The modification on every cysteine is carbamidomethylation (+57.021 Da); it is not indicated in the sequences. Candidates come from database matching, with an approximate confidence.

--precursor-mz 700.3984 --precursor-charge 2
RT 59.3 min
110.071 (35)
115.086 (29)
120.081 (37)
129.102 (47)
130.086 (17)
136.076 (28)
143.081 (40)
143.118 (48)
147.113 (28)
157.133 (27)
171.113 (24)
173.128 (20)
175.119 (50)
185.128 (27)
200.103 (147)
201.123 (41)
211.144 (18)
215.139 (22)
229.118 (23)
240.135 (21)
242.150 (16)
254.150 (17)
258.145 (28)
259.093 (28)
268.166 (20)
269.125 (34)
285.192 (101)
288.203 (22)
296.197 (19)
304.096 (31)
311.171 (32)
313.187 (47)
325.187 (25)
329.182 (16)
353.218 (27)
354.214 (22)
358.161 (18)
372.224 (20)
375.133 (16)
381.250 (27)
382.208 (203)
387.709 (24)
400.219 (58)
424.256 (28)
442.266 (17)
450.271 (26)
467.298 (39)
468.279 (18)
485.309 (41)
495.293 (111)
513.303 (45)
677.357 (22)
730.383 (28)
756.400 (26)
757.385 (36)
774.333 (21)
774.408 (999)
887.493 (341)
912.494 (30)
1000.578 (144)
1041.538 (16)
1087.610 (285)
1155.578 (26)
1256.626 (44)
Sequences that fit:
1) AAGLSIIPTTTGAAR	0.99
Modifications: none | Theoretical neutral mass: 1398.7831 Da | Precursor mass error: -0.6 ppm | Matched intensity: 77% | Bond coverage: 8 of 14 | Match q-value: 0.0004 | Observed mass: 1398.782 Da | Residues whose order the peaks leave open: T9-A14
Assignments:
mz,ion
115.086,a2
143.081,b2
143.118,GL-CO internal
171.113,GL internal
173.128,LS-CO internal
175.119,y1
200.103,b3
201.123,LS internal
211.144,IP internal
240.135,GLS-H2O internal
242.150,AGL internal
258.145,GLS internal
285.192,a4
313.187,b4
329.182,AGLS internal
372.224,a5
382.208,b5-H2O
387.709,y8++
400.219,b5
485.309,a6
495.293,b6-H2O
513.303,b6
677.357,y7
756.400,y8-H2O
757.385,y8-NH3
774.408,y8
887.493,y9
1000.578,y10
1087.610,y11

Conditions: Proteins were proteolysed with trypsin. Spectra were recorded on Orbitrap Exploris 480 using HCD fragmentation.